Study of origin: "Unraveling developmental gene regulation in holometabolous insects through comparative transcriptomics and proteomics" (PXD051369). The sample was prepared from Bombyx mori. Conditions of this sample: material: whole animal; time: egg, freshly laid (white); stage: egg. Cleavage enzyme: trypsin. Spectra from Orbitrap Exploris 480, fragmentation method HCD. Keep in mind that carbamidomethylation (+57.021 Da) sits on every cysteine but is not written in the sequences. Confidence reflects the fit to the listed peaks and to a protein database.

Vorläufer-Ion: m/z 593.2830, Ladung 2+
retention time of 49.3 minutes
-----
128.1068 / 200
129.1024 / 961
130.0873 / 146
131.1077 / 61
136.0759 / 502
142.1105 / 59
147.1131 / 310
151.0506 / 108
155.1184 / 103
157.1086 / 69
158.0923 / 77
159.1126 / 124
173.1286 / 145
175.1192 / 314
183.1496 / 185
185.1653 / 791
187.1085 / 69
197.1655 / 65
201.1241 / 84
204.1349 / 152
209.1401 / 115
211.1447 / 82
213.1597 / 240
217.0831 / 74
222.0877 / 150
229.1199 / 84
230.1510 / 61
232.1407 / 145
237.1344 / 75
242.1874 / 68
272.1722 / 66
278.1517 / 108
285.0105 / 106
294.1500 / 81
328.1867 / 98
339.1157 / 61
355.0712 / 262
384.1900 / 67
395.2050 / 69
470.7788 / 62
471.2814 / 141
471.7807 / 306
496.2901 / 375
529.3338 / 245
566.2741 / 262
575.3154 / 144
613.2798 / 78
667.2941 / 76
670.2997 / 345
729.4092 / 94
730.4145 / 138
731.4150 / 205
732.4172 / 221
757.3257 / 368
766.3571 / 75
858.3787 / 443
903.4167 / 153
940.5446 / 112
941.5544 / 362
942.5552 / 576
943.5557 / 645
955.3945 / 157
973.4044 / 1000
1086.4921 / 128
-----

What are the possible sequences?
VLDTSGSMYGR (99%)

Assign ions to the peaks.
m/z 136.0759: imm Y
m/z 157.1086: y1-18
m/z 158.0923: y1-17
m/z 175.1192: y1
m/z 185.1653: a2
m/z 213.1597: b2
m/z 232.1407: y2
m/z 328.1867: b3
m/z 395.2050: y3
m/z 613.2798: y5
m/z 670.2997: y6
m/z 757.3257: y7
m/z 858.3787: y8
m/z 955.3945: y9-18
m/z 973.4044: y9
m/z 1086.4921: y10

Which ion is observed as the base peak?
m/z 973.4044 = y9; the last 9 residues (DTSGSMYGR), charge 1+.

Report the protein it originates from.
Inter-alpha-trypsin inhibitor heavy chain H4-like (A0A8R2HM57), residues 321 to 331; number of other genes with the same peptide: 3.